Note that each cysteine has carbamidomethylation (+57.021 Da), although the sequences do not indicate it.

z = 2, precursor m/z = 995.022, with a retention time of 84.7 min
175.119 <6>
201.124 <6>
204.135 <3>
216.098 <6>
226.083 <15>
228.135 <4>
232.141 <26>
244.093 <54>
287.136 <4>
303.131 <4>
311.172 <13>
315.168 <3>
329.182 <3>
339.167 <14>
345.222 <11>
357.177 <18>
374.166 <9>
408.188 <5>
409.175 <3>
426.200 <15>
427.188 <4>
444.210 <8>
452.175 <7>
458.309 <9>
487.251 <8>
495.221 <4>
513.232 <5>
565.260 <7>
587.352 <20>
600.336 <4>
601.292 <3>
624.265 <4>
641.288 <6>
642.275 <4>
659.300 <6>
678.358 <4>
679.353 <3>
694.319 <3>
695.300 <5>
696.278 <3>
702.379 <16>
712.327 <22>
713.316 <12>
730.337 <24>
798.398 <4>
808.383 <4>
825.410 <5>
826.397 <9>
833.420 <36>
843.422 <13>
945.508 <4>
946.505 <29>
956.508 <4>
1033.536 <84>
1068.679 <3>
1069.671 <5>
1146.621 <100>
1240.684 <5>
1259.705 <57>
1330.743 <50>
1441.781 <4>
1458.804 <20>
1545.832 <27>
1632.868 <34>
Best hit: ENISSQAILSIMDELIGR, probability 0.99
Calculated monoisotopic mass: 1988.0248 Da | Matched intensity: 88% | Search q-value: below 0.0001
Peaks accounted for: {"y1+": 175.119, "IS internal": 201.124, "a2+": 216.098, "b2-H2O+": 226.083, "NI internal": 228.135, "y2+": 232.141, "b2+": 244.093, "SQA internal": 287.136, "SSQ internal": 303.131, "NIS internal": 315.168, "a3+": 329.182, "b3-H2O+": 339.167, "y3+": 345.222, "b3+": 357.177, "SSQA internal": 374.166, "b4-H2O+": 426.200, "b4-NH3+": 427.188, "b4+": 444.210, "y4+": 458.309, "b5-H2O+": 513.232, "y5+": 587.352, "b6-H2O+": 641.288, "b6-NH3+": 642.275, "b6+": 659.300, "y6+": 702.379, "b7-H2O+": 712.327, "b7-NH3+": 713.316, "b7+": 730.337, "b8-H2O+": 825.410, "b8-NH3+": 826.397, "y7+": 833.420, "b8+": 843.422, "y8+": 946.505, "b9+": 956.508, "y9+": 1033.536, "y10+": 1146.621, "y11+": 1259.705, "y12+": 1330.743, "y13-NH3+": 1441.781, "y13+": 1458.804, "y14+": 1545.832, "y15+": 1632.868}

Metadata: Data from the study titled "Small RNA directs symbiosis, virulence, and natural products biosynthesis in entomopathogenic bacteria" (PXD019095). The specimen is from Photorhabdus laumondii. Cell pellets lysed in deoxycholate buffer, reduced with TCEP, alkylated with chloroacetamide, trypsin digested, desalted on C18 spin columns; nanoLC C18 30 min gradient on Q Exactive Plus, label-free quantification. Protease for the digest: trypsin.